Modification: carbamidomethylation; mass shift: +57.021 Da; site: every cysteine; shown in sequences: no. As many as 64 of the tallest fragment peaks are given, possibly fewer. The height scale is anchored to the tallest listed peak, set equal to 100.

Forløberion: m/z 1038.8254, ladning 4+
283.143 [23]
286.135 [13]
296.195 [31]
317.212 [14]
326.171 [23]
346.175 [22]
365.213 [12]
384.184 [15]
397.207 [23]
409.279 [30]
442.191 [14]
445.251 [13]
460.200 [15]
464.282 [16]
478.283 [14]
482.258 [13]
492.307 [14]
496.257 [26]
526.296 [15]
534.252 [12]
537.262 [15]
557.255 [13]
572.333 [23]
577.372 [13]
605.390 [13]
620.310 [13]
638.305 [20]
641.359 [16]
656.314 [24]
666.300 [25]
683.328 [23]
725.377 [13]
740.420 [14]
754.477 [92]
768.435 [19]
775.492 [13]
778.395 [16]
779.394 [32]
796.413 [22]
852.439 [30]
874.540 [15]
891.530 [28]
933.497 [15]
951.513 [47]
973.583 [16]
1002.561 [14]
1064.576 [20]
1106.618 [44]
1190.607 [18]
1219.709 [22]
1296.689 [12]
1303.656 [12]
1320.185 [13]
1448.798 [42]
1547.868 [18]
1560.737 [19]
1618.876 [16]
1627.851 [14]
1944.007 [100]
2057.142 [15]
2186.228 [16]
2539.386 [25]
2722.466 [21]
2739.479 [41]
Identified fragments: y3 +GLK 317.212, y7 754.477, y8 +H 891.530, y10 +SQ 1106.618, y11 +L 1219.709, y13 +TQ 1448.798, y14 +V 1547.868, y19 2057.142, y20 +E 2186.228, y26 2739.479, b3 +VAD 286.135, b5 +SS 460.200, b6 +P 557.255, b7 +V 656.314, b9 +PV 852.439, b10 +V 951.513, b11 +L 1064.576, y9-NH3 1002.561, y26-NH3 2722.466, b5-H2O 442.191, b7-H2O 638.305, b10-H2O 933.497, b13-H2O 1296.689, internal VPV 296.195, internal PANT 384.184, internal PLDA 397.207, internal PVVL 409.279
Candidate: VADSSPVPVVLYSVPANTGLELPLDAVTQLSQHPNILGLK - 0.90
Modifications: none
Calculated mass: 4151.2518 Da
Explained intensity: 49%
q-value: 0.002
Protein: 4-hydroxy-2-oxoglutarate aldolase, mitochondrial (HOGA1, A0A671WT36)
Position in protein: 158-197
Neutral mass: 4151.272 Da
Order not shown by the fragments: V1-D3, P8-V9, Y12-V14, P15-L20, L22-A26, T28-Q29, S31-Q32, P34-L37, G38-K40

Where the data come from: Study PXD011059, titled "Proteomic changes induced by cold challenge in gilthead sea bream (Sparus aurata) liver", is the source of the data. The origin of the sample is Sparus aurata. Sample conditions: material: liver (pool of three fish); time: t1 (end of 4-week cooling to 11 °C); medium: experimental feed formulation; setting: recirculating aquaculture system tanks; extract: urea/thiourea/CHAPS protein extract, filter-aided tryptic digest. Protease for the digest: trypsin. The mass spectrometer used for acquisition was Q-Tof Ultima.